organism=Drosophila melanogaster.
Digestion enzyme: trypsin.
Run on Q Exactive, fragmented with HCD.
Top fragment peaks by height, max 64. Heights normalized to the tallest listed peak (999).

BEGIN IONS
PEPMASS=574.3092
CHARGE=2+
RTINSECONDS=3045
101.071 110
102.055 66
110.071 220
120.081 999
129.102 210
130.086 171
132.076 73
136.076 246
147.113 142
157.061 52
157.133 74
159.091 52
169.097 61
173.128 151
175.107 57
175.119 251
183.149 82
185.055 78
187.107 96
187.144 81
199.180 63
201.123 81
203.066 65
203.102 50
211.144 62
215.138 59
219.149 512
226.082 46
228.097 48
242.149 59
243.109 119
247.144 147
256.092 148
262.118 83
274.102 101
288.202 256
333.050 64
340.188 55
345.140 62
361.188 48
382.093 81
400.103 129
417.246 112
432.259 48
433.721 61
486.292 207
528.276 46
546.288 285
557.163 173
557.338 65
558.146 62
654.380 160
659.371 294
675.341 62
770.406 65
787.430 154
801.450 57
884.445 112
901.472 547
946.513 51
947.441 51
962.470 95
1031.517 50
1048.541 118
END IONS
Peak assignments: 175.12 -> y1 +R, 288.20 -> y2 +I, 417.25 -> y3 +E, 546.29 -> y4 +E, 659.37 -> y5 +L, 787.43 -> y6 +Q, 901.47 -> y7 +N, 1048.54 -> y8 +F, 247.14 -> b2 +VF, 361.19 -> b3 +N, 528.28 -> y4-18, 770.41 -> y6-17, 884.45 -> y7-17, 1031.52 -> y8-17, 219.15 -> a2, 242.15 -> internal QL, 243.11 -> internal NQ, 262.12 -> internal FN, 101.07 -> imm Q, 102.06 -> imm E, 120.08 -> imm F
Candidate sequences: {"VFNQLEEIR": "99%"}
Monoisotopic mass: 1146.6033 Da | Precursor error: +0.5 ppm | Bond coverage: 8 of 8 | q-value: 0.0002 | Termini: one end was not made by the enzyme